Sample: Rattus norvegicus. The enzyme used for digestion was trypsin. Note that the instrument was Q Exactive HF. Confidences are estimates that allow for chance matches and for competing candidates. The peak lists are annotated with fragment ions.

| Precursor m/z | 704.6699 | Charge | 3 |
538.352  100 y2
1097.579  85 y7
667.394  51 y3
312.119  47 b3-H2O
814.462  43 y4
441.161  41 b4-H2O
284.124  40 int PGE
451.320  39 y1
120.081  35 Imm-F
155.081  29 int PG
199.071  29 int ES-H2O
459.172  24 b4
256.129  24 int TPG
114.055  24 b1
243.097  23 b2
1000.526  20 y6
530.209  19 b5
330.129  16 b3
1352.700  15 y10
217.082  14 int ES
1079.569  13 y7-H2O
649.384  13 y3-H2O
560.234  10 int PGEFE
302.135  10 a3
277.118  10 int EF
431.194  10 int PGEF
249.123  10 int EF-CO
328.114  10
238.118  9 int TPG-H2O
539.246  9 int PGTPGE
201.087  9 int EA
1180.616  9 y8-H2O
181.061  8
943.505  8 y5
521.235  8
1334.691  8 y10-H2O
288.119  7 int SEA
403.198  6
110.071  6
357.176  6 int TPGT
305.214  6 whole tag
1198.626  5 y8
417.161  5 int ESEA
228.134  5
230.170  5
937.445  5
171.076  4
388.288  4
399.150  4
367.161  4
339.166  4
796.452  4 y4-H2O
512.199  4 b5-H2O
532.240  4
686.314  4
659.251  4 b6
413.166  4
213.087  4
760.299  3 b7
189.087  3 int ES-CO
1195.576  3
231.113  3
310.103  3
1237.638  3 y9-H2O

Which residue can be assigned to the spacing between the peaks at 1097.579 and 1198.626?
Gap: 101.047 | Match: threonine (T) | Residue mass: 101.048

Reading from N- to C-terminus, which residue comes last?
K (lysine).

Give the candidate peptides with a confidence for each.
[Acetyl]-AESEAETPGTPGEFESK[TMTpro]
Conf.: 0.99
Close rivals: n/a